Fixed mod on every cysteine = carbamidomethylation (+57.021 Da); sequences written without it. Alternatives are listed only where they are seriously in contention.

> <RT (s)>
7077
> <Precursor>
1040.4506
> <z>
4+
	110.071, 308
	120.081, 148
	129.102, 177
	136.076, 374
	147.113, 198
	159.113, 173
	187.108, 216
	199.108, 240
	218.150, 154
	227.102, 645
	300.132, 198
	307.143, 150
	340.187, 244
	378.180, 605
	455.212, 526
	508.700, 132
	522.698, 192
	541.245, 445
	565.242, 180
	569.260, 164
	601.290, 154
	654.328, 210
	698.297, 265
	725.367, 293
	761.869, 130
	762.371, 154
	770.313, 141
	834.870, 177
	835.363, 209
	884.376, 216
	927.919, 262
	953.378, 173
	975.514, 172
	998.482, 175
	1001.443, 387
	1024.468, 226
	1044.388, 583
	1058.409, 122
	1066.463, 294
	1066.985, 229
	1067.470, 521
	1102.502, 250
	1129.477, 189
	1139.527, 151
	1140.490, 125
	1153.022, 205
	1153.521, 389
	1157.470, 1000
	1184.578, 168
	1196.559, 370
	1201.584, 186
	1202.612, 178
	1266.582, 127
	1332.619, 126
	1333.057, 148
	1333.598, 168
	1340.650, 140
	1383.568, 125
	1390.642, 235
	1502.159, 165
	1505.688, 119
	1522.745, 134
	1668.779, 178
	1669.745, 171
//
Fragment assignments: y_1 at 147.113; y_2 at 218.150; y_3 at 378.180; y_4 at 541.245; y_5 at 654.328; y_6 at 725.367; y_11 at 1196.559; y_13 at 1390.642; y_15^2 at 834.870; y_17^2 at 927.919; y_19^2 at 1066.985; y_20^2 at 1102.502; y_21^2 at 1153.022; b_2 at 187.108; b_7 at 770.313; b_9 at 1044.388; b_9^2 at 522.698; b_10 at 1157.470; b_12 at 1383.568; y_1-H2O at 129.102; a_2 at 159.113; a_10 at 1129.477; PE-CO internal at 199.108; PE internal at 227.102; IPE internal at 340.187; PELD internal at 455.212; PELDN internal at 569.260; PELDNE internal at 698.297; immonium H at 110.071; immonium F at 120.081; immonium Y at 136.076; y_21^2 13C at 1153.521
Proposed sequence: VSMEDAHNCIPELDNETAMFSVYDGHGGEEVALYCAK (prob. 99%)
Bonds covered: 18 of 36; Protein: Protein phosphatase 1G (Ppm1g, Q61074); Location: 37-73

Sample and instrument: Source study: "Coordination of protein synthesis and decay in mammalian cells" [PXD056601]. Taxon: Mus musculus. Enzyme used for proteolysis: trypsin. How were the spectra acquired? On Orbitrap Exploris 480, using HCD.